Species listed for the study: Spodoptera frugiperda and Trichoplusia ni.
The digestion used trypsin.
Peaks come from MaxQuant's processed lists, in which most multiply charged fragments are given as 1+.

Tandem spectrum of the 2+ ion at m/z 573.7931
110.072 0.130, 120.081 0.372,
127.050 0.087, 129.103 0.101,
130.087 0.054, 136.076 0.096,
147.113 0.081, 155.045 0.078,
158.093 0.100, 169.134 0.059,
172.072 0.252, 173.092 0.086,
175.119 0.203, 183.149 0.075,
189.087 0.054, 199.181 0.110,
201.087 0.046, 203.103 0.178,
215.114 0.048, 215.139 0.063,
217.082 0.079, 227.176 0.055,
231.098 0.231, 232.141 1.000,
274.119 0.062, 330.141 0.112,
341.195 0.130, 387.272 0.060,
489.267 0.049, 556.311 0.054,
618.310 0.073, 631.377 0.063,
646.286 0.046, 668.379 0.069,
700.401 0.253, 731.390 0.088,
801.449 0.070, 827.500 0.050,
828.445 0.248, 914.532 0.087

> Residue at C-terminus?
That is lysine (K).

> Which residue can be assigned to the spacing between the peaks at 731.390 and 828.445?
Delta = 97.055; match: proline (P) (residue mass 97.053).

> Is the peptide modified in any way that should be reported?
None.

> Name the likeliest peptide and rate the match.
GNFPLEDNLK 0.99

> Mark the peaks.
ion	m/z
y1 +K	147.113
y4 +DNL	489.267
y5 +E	618.310
y6 +L	731.390
y7 +P	828.445
b2 +GN	172.072
y1-H2O	129.103
y1-NH3	130.087
b2-NH3	155.045
Imm-F	120.081

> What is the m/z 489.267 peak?
Assignment for m/z 489.267: y4, i.e. the last 4 residues (DNLK), charge 1+.

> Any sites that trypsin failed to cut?
Missed sites: 0.